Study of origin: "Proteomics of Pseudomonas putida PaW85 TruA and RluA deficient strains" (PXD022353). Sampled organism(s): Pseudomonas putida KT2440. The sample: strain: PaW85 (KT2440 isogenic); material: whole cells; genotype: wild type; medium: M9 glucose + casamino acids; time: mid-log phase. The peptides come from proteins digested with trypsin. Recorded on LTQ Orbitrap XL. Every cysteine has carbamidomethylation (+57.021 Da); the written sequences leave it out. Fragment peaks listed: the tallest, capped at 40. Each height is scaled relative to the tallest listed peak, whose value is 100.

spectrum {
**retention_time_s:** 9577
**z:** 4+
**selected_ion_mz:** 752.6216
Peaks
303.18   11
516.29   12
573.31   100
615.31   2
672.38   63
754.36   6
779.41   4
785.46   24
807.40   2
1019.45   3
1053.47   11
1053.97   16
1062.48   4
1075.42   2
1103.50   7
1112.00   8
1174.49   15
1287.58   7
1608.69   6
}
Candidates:
* NTYQMHNEGVLSAYKDNASVIVGNVAGR, probability 90%
Mods: none; Chemical formula: C128H203N39O43S; Error: -1.5 ppm; Backbone bonds with an ion: 10 of 27; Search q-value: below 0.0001; Source protein: Phosphoribosylformylglycinamidine synthase (purL, Q88P16); Observed mass: 3006.457 Da; Order taken from the database: N1-G9, S12-Y14, K15-S19, N24-V25, A26-R28
Explained peaks: {"y3": 303.18, "y5": 516.29, "y6": 573.31, "y7": 672.38, "y8": 785.46, "b19-H2O²⁺": 1053.47, "b19-NH3²⁺": 1053.97, "b19²⁺": 1062.48, "b9": 1075.42, "b20-NH3²⁺": 1103.50, "b20²⁺": 1112.00, "b10": 1174.49, "b11": 1287.58, "b14": 1608.69}